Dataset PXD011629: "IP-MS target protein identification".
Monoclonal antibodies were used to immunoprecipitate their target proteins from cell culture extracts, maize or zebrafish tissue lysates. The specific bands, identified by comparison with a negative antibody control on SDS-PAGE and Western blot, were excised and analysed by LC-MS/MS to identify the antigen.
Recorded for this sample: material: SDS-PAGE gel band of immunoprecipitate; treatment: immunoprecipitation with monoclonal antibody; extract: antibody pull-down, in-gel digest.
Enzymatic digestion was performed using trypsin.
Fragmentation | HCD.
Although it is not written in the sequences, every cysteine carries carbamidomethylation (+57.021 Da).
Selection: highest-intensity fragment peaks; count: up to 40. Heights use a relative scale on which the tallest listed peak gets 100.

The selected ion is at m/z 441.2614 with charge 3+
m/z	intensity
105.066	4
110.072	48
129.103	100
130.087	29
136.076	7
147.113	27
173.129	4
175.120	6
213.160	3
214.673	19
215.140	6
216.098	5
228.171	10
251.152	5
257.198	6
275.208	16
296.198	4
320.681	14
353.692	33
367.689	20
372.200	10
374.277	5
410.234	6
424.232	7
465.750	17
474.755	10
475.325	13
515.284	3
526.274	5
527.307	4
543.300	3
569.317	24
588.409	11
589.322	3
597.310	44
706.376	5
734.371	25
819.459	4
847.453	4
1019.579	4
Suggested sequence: SQRPGAHLTVKK [99%]
Modifications: none | Molecular formula: C57H100N20O16 | Theoretical neutral mass: 1320.7626 Da | Precursor mass error: -0.2 ppm | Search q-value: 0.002 | Observed mass: 1320.762 Da
Ions assigned: imm(H) 110.072 | y1-H2O 129.103 | y1-NH3 130.087 | y1 147.113 | int LT 215.140 | b2 216.098 | int VK 228.171 | int HL 251.152 | y2-H2O 257.198 | y2 275.208 | b7 2+ 367.689 | b3 372.200 | y3 374.277 | b8 2+ 424.232 | b9-H2O 2+ 465.750 | b9 2+ 474.755 | y4 475.325 | b10-H2O 2+ 515.284 | b5 526.274 | a6 569.317 | y5 588.409 | b6 597.310 | a7 706.376 | b7 734.371 | a8 819.459 | b8 847.453